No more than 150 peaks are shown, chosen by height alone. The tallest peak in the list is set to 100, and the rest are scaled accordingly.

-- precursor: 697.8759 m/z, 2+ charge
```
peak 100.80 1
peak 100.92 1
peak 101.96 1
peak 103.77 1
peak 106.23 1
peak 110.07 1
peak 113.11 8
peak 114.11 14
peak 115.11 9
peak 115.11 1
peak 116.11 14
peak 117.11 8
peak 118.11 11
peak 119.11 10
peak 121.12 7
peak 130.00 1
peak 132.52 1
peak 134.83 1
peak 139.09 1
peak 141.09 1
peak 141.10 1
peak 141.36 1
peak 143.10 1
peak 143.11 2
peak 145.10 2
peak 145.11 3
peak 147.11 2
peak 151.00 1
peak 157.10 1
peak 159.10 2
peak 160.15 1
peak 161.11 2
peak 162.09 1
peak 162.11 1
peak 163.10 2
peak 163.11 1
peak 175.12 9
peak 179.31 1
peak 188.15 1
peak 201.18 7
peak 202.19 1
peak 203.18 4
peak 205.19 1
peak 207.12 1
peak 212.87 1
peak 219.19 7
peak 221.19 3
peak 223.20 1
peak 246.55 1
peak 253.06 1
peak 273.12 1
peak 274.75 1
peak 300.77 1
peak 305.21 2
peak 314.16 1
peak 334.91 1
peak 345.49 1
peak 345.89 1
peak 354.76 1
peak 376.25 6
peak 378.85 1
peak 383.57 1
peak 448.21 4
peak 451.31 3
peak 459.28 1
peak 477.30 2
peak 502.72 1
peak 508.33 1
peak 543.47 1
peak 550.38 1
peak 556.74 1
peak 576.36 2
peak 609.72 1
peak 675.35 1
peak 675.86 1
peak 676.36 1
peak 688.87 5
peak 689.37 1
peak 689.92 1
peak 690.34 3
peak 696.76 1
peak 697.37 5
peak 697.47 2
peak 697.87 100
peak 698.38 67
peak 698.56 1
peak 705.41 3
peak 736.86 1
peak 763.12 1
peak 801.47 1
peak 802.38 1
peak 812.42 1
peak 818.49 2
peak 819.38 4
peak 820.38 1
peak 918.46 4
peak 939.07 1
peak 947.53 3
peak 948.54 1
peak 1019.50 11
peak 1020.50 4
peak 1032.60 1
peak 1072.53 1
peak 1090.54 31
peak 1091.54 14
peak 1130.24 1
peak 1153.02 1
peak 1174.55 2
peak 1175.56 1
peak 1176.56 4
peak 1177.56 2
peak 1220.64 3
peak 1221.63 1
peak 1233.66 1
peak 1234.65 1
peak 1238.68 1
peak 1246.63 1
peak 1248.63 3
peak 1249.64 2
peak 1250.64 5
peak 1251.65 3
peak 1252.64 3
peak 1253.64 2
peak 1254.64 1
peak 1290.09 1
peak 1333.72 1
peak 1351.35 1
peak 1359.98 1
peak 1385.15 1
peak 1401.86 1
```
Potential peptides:
1) (itraq8)-ATVELEASDR [99%]
Formula: C51[13C]7H99N16[15N]O22 | Precursor error: +1.2 ppm | Share of listed intensity explained: 65% | Bond coverage: 7 of 9 | Neutral mass: 1393.737 Da
Peak annotations: y1 at 175.12 | y4 at 448.21 | y6 at 690.34 | y7 at 819.38 | y8 at 918.46 | y9 at 1019.50 | b1 at 376.25 | b2 at 477.30 | b3 at 576.36 | b4 at 705.41 | b5 at 818.49 | b6 at 947.53 | b9 at 1220.64 | y2-NH3 at 273.12 | b2-H2O at 459.28 | prec-H2O^2+ at 688.87 | prec^2+ at 697.87 | cleaved tag at 305.21 | tag reporter at 113.11 | tag reporter at 114.11 | tag reporter at 115.11 | tag reporter at 115.11 | tag reporter at 116.11 | tag reporter at 117.11 | tag reporter at 118.11 | tag reporter at 119.11 | tag reporter at 121.12 | prec-H2O^2+ M+1 at 689.37 | prec^2+ M+1 at 698.38 | y7 M+1 at 820.38 | b6 M+1 at 948.54 | y9 M+1 at 1020.50 | b9 M+1 at 1221.63

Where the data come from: Organism: Phaeodactylum tricornutum. Sample conditions: material: cells; fraction: fraction 2. Data acquired on LTQ Orbitrap Velos.